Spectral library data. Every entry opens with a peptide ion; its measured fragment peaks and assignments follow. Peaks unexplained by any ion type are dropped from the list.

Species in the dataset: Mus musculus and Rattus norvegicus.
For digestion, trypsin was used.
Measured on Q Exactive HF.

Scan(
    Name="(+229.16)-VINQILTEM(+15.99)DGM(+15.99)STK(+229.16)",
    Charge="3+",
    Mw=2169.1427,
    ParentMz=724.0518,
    mzs=[1196.563,1140.677,1095.518,1030.470,1011.634,966.471,910.588,883.434,819.437,797.503,769.511,768.407,711.383,704.411,684.420,667.395,656.425,647.389,564.352,556.362,546.341,528.369,515.738,477.320,442.320,414.325,378.130,376.273,356.192,329.236,320.089,301.242,263.068,243.107,231.096,230.169,215.137,213.086,197.127],
    intensities=[8,9,3,7,12,8,38,15,13,62,8,19,10,18,100,2,22,10,51,51,6,7,7,34,43,7,2,39,2,62,7,30,3,3,6,61,2,3,7],
    ion=["y(9)-CH4SO","b(8)","y(8)-CH4SO","y(7)","b(7)","y(7)-CH4SO","b(6)","y(6)","y(6)-CH4SO","b(5)","a(5)","y(5)","y(4)","y(5)-CH4SO","b(4)","b(4)-NH3","a(4)","y(4)-CH4SO","y(3)","b(3)","y(3)-H2O","a(3)","y(7)++","y(2)","b(2)","a(2)","internal TEM(+15.99)","y(1)","internal INQ","b(1)","internal M(+15.99)DG","a(1)","internal M(+15.99)D","internal NQ","internal TE","cleaved tag","internal LT","internal TE-H2O","internal LT-H2O"]
)
Confidence: confident

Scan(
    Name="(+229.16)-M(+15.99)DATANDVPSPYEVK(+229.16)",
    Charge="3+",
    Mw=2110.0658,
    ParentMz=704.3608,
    mzs=[1063.487,1048.583,999.489,964.418,951.530,900.420,864.498,767.449,735.351,671.354,664.311,646.304,604.383,600.317,563.267,499.270,492.230,475.341,432.753,428.232,390.165,376.273,230.169,136.075],
    intensities=[30,52,22,53,11,39,45,23,17,9,20,5,37,10,13,13,9,34,39,32,11,65,100,24],
    ion=["b(8)","y(7)","b(8)-CH4SO","b(7)","y(6)","b(7)-CH4SO","y(5)","y(4)","b(5)","b(5)-CH4SO","b(4)","b(4)-H2O","y(3)","b(4)-CH4SO","b(3)","b(3)-CH4SO","b(2)","y(2)","y(5)++","b(2)-CH4SO","internal PYE","y(1)","cleaved tag","imm Y"]
)
Confidence: confident